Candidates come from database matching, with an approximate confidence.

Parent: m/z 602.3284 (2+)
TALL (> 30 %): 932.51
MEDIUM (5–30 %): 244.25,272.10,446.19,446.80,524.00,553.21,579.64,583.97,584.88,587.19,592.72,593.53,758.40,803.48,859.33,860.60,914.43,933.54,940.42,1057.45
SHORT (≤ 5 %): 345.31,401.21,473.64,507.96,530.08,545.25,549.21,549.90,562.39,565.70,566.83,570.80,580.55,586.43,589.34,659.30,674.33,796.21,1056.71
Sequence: (+57.02)-TLEEEVTVVK
Estimated probability: 0.55
Other possibilities: something else 0.45
Fragment annotation:
y3 345.31
y4 446.19
y5 545.25
y6 674.33
y7 803.48
y8 932.51
b2 272.10
b3 401.21
b4 530.08
b5 659.30
b6 758.40
b7 859.33
b9 1057.45
y8-H2O 914.43
b8-H2O 940.42
precursor-H2O²⁺ 593.53
y8+i 933.54

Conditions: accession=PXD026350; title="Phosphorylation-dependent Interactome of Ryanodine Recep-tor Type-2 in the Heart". The sample is from Mus musculus. Sample conditions: material: heart ventricle lysate; treatment: anti-RyR2 antibody. The protein sample was treated with trypsin for digestion. The instrument was LTQ Orbitrap Discovery, and the fragmentation method was CID. MS2 resolution: low (0.5 m/z tolerance).